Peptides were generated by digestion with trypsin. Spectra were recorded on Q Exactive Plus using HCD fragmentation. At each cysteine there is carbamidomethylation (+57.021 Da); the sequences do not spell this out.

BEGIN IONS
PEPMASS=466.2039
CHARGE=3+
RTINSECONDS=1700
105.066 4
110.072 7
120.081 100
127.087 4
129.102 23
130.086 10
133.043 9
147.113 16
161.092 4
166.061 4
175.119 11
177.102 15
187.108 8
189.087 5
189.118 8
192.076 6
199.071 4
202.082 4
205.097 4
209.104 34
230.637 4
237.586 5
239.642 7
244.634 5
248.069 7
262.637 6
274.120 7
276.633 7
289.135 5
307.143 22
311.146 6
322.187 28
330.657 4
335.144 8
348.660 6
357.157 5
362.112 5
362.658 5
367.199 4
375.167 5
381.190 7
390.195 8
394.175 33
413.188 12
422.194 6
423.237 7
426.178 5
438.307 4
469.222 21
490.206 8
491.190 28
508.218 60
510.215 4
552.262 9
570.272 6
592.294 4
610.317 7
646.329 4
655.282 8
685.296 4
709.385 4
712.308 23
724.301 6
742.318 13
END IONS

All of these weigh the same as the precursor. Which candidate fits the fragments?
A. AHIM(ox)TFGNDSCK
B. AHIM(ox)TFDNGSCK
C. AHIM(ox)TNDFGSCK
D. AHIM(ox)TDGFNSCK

The answer is AHIM(ox)TDGFNSCK, option D. Matching the b and y ions to the spectrum gives 7 for A, 7 for B, 7 for C and 12 for D.

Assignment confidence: 99%
Annotated peaks: {"immonium H": 110.072, "immonium F": 120.081, "y1-H2O+": 129.102, "y1-NH3+": 130.086, "immonium C(cam)": 133.043, "y1+": 147.113, "int. GF-CO": 177.102, "int. NS": 202.082, "int. GF": 205.097, "b2+": 209.104, "int. SC": 248.069, "b5-H2O++": 276.633, "y2+": 307.143, "b3+": 322.187, "int. NSC": 362.112, "b7-H2O++": 362.658, "y3+": 394.175, "b4+": 469.222, "y4-H2O+": 490.206, "y4-NH3+": 491.190, "y4+": 508.218, "b5-H2O+": 552.262, "b5+": 570.272, "y5+": 655.282, "b6+": 685.296, "y6+": 712.308, "b7-H2O+": 724.301, "b7+": 742.318}